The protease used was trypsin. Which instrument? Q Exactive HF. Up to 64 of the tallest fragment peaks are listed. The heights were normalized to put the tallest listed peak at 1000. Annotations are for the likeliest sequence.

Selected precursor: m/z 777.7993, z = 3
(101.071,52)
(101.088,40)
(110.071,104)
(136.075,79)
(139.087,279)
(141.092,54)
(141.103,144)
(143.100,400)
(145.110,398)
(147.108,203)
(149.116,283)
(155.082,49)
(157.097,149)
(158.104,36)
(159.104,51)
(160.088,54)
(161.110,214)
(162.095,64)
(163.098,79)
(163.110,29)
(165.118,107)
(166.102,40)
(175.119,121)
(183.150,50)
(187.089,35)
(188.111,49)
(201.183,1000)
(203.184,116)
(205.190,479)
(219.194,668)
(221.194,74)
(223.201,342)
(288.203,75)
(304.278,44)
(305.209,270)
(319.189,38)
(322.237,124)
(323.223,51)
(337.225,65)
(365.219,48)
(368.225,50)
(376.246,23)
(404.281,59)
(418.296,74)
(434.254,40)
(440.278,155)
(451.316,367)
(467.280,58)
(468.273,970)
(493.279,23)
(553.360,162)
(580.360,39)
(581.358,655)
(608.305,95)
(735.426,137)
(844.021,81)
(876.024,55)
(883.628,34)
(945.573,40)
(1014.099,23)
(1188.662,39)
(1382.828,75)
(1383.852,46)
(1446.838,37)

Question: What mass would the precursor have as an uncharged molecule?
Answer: Multiplying (m/z − 1.00728) by 3 gives a neutral mass of 2330.376 Da.

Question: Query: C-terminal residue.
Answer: Lysine (K).

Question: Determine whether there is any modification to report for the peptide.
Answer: Yes. Present: an iTRAQ 8-plex tag on the N-terminus, oxidation on M9, an iTRAQ 8-plex tag on K11 and an iTRAQ 8-plex tag on K12.

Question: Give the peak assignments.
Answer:
* 451.316 = y1+ +K[iTRAQ8plex]
* 883.628 = y2+ +K[iTRAQ8plex]
* 876.024 = y10++
* 468.273 = b1+ +[iTRAQ8plex]-Y
* 581.358 = b2+ +L
* 735.426 = b4+ +PG
* 945.573 = b6+ +PL
* 1188.662 = b8+ +QD
* 844.021 = y10-CH4SO++
* 440.278 = a1+
* 553.360 = a2+
* 365.219 = internal LPGP
* 493.279 = internal PGPLQ
* 608.305 = internal PGPLQD
* 101.071 = immonium Q
* 136.075 = immonium Y

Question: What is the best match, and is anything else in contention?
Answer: [iTRAQ8plex]-YLPGPLQDM[Oxidation]LK[iTRAQ8plex]K[iTRAQ8plex] - 0.99

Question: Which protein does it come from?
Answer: Complexin 2a (A0A3Q1EVZ9), residues 227 to 238 (shared; other genes: 2).